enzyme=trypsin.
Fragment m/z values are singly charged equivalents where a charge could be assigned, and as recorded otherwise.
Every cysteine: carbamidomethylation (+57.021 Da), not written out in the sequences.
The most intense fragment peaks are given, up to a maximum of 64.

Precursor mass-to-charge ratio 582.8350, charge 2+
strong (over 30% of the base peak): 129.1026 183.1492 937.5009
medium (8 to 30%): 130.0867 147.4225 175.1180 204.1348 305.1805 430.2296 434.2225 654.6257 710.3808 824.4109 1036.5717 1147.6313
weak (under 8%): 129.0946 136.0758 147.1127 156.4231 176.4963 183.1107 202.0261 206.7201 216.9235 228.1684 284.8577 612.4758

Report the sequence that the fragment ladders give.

Neutral precursor mass: 1163.655 Da, from m/z 582.8350 at charge 2+.

The y series is read from the C-terminus and starts from water plus a proton (19.018):
y1 147.1127: +128.0949 = K
y2 204.1348: +57.0221 = G
y3 305.1805: +101.0457 = T
y4 434.2225: +129.0420 = E
y6 710.3808: +276.1583 = a gap that may be L/I + Y (this step gives no order)
y7 824.4109: +114.0301 = N
y8 937.5009: +113.0900 = L/I
y9 1036.5717: +99.0708 = V
Interval from the last y ion to the full peptide (MH+): 128.09 = K

Result: KVLN{276.1583}ETGK, incomplete where a mass is shown. Each L may be isoleucine.

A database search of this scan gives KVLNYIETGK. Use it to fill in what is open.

YI weighs 276.147, for the gap of 276.1583.
Calculated mass 1163.655 Da; observed 1163.655 Da.

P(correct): 0.99
Peaks accounted for: 147.1127 (y1) | 204.1348 (y2) | 305.1805 (y3) | 434.2225 (y4) | 710.3808 (y6) | 824.4109 (y7) | 937.5009 (y8) | 1036.5717 (y9) | 228.1684 (b2) | 129.1026 (y1-H2O) | 130.0867 (y1-NH3) | 136.0758 (immonium Y)